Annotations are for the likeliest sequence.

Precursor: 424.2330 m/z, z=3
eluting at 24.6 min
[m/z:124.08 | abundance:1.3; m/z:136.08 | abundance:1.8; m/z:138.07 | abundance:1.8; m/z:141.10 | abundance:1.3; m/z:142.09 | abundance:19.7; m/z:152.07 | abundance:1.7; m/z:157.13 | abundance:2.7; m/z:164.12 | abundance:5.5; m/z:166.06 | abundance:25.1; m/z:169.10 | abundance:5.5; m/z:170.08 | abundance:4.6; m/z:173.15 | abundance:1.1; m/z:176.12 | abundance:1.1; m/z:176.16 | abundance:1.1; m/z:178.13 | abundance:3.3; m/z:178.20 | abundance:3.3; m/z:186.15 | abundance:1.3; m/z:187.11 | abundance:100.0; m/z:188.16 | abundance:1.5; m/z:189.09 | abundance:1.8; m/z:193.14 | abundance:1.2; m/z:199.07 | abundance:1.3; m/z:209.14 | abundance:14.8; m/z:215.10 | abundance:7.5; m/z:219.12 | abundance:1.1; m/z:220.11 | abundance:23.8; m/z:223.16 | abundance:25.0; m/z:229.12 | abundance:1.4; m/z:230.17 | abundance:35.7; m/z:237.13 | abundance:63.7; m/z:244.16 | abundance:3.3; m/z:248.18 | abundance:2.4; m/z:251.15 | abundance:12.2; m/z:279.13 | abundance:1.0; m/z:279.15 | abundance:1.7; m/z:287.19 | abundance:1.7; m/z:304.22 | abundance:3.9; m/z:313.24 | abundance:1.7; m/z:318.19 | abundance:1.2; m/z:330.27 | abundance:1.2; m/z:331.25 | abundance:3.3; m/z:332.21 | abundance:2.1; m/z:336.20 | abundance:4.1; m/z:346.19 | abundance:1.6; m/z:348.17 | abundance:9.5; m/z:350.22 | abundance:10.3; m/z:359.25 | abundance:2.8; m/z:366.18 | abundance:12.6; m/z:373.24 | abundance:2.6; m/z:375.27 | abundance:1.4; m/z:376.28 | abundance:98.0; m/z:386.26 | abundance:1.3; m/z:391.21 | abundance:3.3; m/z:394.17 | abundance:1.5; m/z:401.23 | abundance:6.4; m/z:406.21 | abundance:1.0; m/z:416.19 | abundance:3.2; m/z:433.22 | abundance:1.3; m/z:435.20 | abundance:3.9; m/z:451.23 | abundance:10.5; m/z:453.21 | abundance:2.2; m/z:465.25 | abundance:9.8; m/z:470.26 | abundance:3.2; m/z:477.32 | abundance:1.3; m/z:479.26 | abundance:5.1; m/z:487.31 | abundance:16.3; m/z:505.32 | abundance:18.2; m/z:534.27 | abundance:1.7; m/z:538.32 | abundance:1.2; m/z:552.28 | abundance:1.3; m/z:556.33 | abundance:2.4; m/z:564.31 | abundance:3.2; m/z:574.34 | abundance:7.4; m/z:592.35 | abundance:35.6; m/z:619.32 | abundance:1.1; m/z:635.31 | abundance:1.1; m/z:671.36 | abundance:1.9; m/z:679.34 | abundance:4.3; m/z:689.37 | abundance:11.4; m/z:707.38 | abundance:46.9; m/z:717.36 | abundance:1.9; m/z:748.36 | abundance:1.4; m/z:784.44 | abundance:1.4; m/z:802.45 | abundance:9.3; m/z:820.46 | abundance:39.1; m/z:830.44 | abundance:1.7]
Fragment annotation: y1 376.28, y2 505.32, y3 592.35, y4 707.38, y5 820.46, y6++ 479.26, b2 215.10, b4 451.23, b5 564.31, b6 679.34, y1-NH3 359.25, y2-H2O 487.31, y2-H2O++ 244.16, y3-H2O 574.34, y4-H2O 689.37, y5-H2O 802.45, y6-H2O++ 470.26, b4-H2O 433.22, b7-H2O 748.36, a2 187.11, int VH-CO 209.14, int HI-CO 223.16, int ID 229.12, int VH 237.13, int HI 251.15, int VVH 336.20, int VHI 350.22, int HID 366.18, int HIDS 453.21, int VHID 465.25, intact tag 230.17
Potential peptides:
- DVVHIDSEK[TMT6plex] [almost certain, 99%]
Modified residues: a TMT 6/10/11-plex tag on K9
Chemical formula: C52[13C]4H92N13[15N]O19
Monoisotopic mass: 1269.6768 Da
Share of listed intensity explained: 77%
Backbone bonds with an ion: 7 of 8
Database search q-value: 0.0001
Neutral mass: 1269.677 Da

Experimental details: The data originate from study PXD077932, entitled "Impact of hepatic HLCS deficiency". Source organism: Mus musculus. Liver lysed in 8 M urea/TEAB, digested with LysC and trypsin, TMT 10-plex labelled, basic pH reverse-phase fractionation into 24 fractions, each run 2 h on Easy nLC 1200 with Orbitrap Fusion Lumos, HCD MS2. Experimental condition: run type: fraction series; material: liver; genotype: Hlcs floxed; time: 24 h fasted; tmt mix: eGFP-injected control and iCre-injected Hlcs liver knockout; fraction: 2. Protein digestion was performed with trypsin. Instrument = Orbitrap Fusion Lumos; fragmentation = HCD.